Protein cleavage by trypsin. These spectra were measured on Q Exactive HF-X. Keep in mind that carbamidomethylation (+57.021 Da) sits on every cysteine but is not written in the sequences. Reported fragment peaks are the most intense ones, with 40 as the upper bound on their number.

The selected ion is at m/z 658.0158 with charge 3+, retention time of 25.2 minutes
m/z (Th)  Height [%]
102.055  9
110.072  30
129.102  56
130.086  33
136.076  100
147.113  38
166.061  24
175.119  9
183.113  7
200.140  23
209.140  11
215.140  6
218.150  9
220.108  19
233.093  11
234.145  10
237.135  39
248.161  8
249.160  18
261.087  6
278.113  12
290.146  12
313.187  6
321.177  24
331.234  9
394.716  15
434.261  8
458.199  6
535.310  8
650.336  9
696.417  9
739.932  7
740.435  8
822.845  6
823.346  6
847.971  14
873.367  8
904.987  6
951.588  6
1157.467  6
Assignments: imm E (102.055), y1-H2O (129.102), y1-NH3 (130.086), imm Y (136.076), y1 (147.113), y2 (248.161), b2-NH3 (261.087), b2 (278.113), int(PSK) (313.187), y12 2+ (696.417), y13 2+ (739.932), y13 2+ 13C (740.435), y15 2+ (847.971), y16 2+ (904.987), y8 (951.588)
Best match: YNSESPSKQYSLVKITK
Est. probability: 0.90
Next best: none
Calculated mass: 1971.0313 Da; Precursor mass error: -2.9 ppm; Bond coverage: 7 of 16; Precursor neutral mass: 1971.026 Da; Order not shown by the fragments: S3-E4, P6-Q9, Y10-I15